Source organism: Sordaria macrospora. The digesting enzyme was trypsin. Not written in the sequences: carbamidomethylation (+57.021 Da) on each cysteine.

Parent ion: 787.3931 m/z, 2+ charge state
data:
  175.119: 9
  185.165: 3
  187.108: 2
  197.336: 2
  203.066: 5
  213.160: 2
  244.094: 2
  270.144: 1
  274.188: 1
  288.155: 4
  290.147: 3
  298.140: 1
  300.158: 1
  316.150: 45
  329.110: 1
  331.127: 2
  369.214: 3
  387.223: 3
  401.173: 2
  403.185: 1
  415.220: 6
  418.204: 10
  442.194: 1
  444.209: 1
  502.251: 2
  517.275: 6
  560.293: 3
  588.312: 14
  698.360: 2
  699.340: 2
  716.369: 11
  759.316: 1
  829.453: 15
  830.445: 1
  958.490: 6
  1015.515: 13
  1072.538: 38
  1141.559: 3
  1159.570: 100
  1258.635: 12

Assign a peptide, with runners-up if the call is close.
SDLVSGGELQAVQDR (99%)

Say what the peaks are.
y(1) at 175.119, LV-CO internal at 185.165, VS internal at 187.108, b(2) at 203.066, LV internal at 213.160, QD internal at 244.094, a(3) at 288.155, y(2) at 290.147, b(3)-H2O at 298.140, GEL internal at 300.158, b(3) at 316.150, SGGE internal at 331.127, a(4) at 387.223, y(3)-NH3 at 401.173, b(4) at 415.220, y(3) at 418.204, b(5) at 502.251, y(4) at 517.275, y(5) at 588.312, y(6)-H2O at 698.360, y(6)-NH3 at 699.340, y(6) at 716.369, y(7) at 829.453, y(8) at 958.490, y(9) at 1015.515, y(10) at 1072.538, y(11)-H2O at 1141.559, y(11) at 1159.570, y(12) at 1258.635